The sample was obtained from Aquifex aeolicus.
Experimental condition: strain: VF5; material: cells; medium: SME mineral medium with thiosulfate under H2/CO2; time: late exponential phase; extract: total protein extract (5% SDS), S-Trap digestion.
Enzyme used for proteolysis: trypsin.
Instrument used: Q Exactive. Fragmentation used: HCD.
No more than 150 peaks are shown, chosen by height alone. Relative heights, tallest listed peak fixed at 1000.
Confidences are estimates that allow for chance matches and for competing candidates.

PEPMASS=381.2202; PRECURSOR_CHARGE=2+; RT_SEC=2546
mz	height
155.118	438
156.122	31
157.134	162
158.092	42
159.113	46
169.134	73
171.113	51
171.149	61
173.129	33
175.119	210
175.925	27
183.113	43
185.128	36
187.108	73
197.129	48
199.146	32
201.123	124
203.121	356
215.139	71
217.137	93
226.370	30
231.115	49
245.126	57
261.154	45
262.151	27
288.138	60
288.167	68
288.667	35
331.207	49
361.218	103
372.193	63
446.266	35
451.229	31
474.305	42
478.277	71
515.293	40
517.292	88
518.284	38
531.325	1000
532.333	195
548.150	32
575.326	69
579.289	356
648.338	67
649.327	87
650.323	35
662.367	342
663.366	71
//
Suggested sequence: VMGIVSR, almost certain
Formula: C32H60N10O9S | Monoisotopic mass: 760.4265 Da | Precursor error: -0.9 ppm | Protein match: Phosphomethylpyrimidine synthase (thiC, O67259) | Organism: Aquifex aeolicus
Labelled peaks: 531.33: y5 | 203.12: a2 | 662.37: y6 | 175.12: y1 | 532.33: y5 M+1 | 361.22: y3 | 187.11: internal VS | 663.37: y6 M+1 | 288.14: b3 | 245.13: y2-NH3 | 171.11: internal GI | 231.12: b2 | 159.11: internal VS-CO | 474.31: y4 | 158.09: y1-NH3 | 262.15: y2